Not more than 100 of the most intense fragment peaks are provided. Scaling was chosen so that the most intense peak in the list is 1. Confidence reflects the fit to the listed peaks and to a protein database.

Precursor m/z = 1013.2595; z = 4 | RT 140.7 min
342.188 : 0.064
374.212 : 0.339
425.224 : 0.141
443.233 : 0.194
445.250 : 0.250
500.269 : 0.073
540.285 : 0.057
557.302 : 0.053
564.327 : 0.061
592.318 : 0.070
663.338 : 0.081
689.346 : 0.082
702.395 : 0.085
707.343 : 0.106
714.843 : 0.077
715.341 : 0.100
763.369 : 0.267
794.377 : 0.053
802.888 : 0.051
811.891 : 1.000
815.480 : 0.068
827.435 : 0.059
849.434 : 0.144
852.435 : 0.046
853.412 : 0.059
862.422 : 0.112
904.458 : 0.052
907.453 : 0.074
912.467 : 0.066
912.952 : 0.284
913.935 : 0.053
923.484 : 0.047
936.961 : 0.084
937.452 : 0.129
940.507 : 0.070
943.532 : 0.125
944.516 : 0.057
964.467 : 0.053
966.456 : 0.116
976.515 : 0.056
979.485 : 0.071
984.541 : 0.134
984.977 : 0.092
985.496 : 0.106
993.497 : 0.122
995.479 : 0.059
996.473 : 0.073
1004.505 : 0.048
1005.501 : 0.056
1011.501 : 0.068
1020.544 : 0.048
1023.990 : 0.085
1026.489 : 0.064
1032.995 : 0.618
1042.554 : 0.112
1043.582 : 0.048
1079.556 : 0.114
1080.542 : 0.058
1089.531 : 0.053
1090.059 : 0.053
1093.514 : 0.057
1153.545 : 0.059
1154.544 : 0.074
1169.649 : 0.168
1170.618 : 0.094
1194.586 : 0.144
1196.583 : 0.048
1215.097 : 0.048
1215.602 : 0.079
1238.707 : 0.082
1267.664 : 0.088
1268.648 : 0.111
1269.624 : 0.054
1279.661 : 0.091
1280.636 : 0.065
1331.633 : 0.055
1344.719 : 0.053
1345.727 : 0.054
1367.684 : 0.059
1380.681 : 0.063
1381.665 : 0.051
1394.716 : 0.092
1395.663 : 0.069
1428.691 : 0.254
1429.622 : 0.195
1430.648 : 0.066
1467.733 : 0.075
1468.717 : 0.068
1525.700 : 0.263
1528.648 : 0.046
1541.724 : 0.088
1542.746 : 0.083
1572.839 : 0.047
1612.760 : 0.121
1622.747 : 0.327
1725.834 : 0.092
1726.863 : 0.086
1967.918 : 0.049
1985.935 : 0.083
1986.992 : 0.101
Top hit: PYLAFDSILC(cam)EALQHNLPPFTPPPHTEDSVYPMPR 0.99
Modifications: carbamidomethylation on C10 | Elemental formula: C186H273N45O53S2 | Calculated mass: 4048.9492 Da | Precursor error: +14.7 ppm | Explained intensity: 53% | Backbone bonds with an ion: 23 of 34 | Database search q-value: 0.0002 | Protein match: Nuclear cap-binding protein subunit 1 (NCBP1, Q09161) | Location: 252-286 | Organism: Homo sapiens | Measured neutral mass: 4049.009 Da | Stretches of unproven order: P1-L3, C10-A12, L13-Q14, H15-N16, P19-F20, S29-V30, P32-R35
Assignments: 811.89 is y14(2+), 1033.00 is y18(2+), 374.21 is b3, 1622.75 is y14, 763.37 is y13(2+), 1525.70 is y13, 1428.69 is b25(2+), 445.25 is b4, 443.23 is int(PPFT), 849.43 is y7, 425.22 is y7(2+), 993.50 is b17(2+), 862.42 is y15(2+), 707.34 is b6, 715.34 is y12(2+) M+1, 984.98 is b17-NH3(2+), 1023.99 is y18-H2O(2+), 936.96 is b16(2+), 689.35 is b6-H2O, 663.34 is y5, 1215.60 is y21(2+) M+1, 714.84 is y12(2+), 907.45 is b8, 500.27 is y4, 592.32 is b5, 1380.68 is b12, 853.41 is y15-H2O(2+), 1153.55 is y30(3+), 1080.54 is y19-H2O(2+), 1093.51 is y9, 540.29 is int(PPFTP), 1331.63 is y11, 964.47 is y8, 1089.53 is y19(2+), 794.38 is b7, 802.89 is y14-H2O(2+), 1967.92 is y17, 1020.54 is b9, 1215.10 is y21(2+)

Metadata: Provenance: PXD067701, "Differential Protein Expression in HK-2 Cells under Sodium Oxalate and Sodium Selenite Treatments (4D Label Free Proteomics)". This sample is of Homo sapiens origin. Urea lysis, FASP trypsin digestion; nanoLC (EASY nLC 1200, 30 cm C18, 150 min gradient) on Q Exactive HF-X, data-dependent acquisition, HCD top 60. The sample: strain: HK-2; material: cells. Peptides were generated by digestion with trypsin. Precursors were fragmented using HCD.